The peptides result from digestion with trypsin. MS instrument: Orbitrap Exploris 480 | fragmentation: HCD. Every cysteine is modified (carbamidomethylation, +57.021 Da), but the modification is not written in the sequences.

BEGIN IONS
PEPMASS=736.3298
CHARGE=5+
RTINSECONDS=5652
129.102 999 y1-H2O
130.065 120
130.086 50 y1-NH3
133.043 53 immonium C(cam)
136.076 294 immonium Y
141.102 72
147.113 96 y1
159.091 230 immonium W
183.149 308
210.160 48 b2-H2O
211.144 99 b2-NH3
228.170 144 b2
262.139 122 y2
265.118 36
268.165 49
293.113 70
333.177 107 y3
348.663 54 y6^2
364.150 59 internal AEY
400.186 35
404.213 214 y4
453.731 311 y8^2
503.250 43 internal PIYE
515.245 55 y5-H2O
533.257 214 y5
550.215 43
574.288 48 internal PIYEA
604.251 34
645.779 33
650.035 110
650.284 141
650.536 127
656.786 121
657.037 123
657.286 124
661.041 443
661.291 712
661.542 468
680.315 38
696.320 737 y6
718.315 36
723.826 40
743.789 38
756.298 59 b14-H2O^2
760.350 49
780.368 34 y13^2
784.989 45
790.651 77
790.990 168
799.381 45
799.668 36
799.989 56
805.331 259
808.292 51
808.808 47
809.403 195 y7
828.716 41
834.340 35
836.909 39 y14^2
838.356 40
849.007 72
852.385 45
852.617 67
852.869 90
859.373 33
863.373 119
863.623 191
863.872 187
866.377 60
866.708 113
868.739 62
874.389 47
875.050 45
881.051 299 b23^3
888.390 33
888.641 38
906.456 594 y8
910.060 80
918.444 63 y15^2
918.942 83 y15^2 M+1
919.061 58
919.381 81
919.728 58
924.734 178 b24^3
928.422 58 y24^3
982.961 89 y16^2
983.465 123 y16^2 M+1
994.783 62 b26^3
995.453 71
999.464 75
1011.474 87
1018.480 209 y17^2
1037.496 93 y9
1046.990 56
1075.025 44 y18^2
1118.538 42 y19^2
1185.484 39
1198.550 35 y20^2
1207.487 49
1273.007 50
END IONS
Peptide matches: {"KVPTSNTEGGWSCSLAEYIRHNDMPIYEAADK and a calcium ion in place of two protons (+37.947 Da), position not fixed by the fragments": "90%"}
Neutral mass: 3676.613 Da